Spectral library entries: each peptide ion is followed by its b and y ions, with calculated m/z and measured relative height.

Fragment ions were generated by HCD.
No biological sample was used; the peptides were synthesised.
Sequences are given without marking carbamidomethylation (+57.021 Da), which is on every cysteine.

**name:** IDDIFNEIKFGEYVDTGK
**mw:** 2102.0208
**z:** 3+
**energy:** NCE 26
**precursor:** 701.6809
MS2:
1256.652 3 [y11]
1143.568 6 [y10]
1015.473 14 [y9]
995.476 100 [y17(2+)]
960.467 3 [b8]
937.962 91 [y16(2+)]
880.449 23 [y15(2+)]
868.405 12 [y8]
847.383 4 [b7]
823.907 95 [y14(2+)]
811.383 3 [y7]
750.372 29 [y13(2+)]
718.341 1 [b6]
693.351 7 [y12(2+)]
682.341 8 [y6]
628.830 7 [y11(2+)]
604.298 3 [b5]
572.288 8 [y10(2+)]
519.277 4 [y5]
457.229 7 [b4]
420.209 5 [y4]
344.145 41 [b3]
305.182 11 [y3]
229.118 32 [b2]
204.134 3 [y2]
147.113 2 [y1]

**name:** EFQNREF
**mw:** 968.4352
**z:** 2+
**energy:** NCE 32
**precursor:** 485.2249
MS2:
840.400 10 [y6]
804.363 5 [b6]
693.331 100 [y5]
675.321 15 [b5]
565.273 99 [y4]
451.230 24 [y3]
420.704 4 [y6(2+)]
338.164 8 [b5(2+)]
277.118 15 [b2]
166.086 29 [y1]

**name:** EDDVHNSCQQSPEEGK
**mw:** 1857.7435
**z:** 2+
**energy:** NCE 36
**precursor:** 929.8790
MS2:
1300.486 8 [b11]
1263.527 17 [y11]
1149.484 20 [y10]
1085.395 8 [b9]
1062.452 9 [y9]
797.306 10 [b7]
774.363 7 [y7]
710.274 18 [b6]
700.797 23 [y12(2+)]
646.304 41 [y6]
596.231 38 [b5]
559.272 100 [y5]
462.219 7 [y4]
360.104 21 [b3]
333.177 34 [y3]
204.134 50 [y2]
147.113 7 [y1]

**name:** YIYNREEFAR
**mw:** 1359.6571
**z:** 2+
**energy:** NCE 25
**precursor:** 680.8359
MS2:
1186.553 60 [b9]
1115.516 21 [b8]
1084.517 6 [y8]
968.447 74 [b7]
839.405 37 [b6]
710.362 14 [b5]
651.310 33 [y5]
599.304 6 [y9(2+)]
593.780 8 [b9(2+)]
558.261 5 [b8(2+)]
542.762 19 [y8(2+)]
522.267 55 [y4]
461.230 9 [y7(2+)]
440.218 8 [b3]
404.209 6 [y6(2+)]
393.224 93 [y3]
277.155 53 [b2]
246.156 11 [y2]
175.119 100 [y1]

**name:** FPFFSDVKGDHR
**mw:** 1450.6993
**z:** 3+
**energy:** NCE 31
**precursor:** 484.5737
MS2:
1207.585 2 [y10]
1060.517 6 [y9]
913.449 14 [y8]
826.417 5 [y7]
741.324 7 [b6]
711.390 7 [y6]
652.823 26 [y11(2+)]
612.321 19 [y5]
604.296 53 [y10(2+)]
570.772 2 [b10(2+)]
539.265 1 [b4]
530.762 37 [y9(2+)]
484.226 47 [y4]
457.228 13 [y8(2+)]
427.205 3 [y3]
413.712 2 [y7(2+)]
392.197 10 [b3]
356.198 44 [y6(2+)]
312.178 100 [y2]
306.664 16 [y5(2+)]
245.128 32 [b2]
242.617 3 [y4(2+)]
175.119 16 [y1]

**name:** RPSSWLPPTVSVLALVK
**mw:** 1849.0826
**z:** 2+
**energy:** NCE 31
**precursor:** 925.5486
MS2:
1703.984 12 [b16]
1604.916 26 [b15]
1491.832 32 [b14]
1420.795 12 [b13]
1307.711 26 [b12]
1208.642 15 [b11]
1123.708 17 [y11]
1121.610 19 [b10]
1022.542 8 [b9]
802.962 8 [b15(2+)]
746.420 82 [b14(2+)]
727.389 100 [b6]
710.901 72 [b13(2+)]
654.359 33 [b12(2+)]
604.825 58 [b11(2+)]
561.309 14 [b10(2+)]
543.386 18 [y5]
430.302 19 [y4]
359.265 31 [y3]
246.181 47 [y2]
147.113 39 [y1]

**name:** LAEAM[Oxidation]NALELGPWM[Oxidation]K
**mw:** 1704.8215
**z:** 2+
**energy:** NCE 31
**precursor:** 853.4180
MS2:
1521.708 1 [y13]
1392.665 6 [y12]
1321.628 9 [y11]
1174.593 25 [y10]
1129.556 2 [b11]
1060.550 21 [y9]
989.512 47 [y8]
959.450 6 [b9]
876.428 43 [y7]
830.408 6 [b8]
747.386 55 [y6]
717.324 16 [b7]
646.286 12 [b6]
634.302 100 [y5]
577.280 53 [y4]
532.244 8 [b5]
480.228 9 [y3]
385.208 21 [b4]
314.171 39 [b3]
294.148 38 [y2]
185.128 64 [b2]
147.113 10 [y1]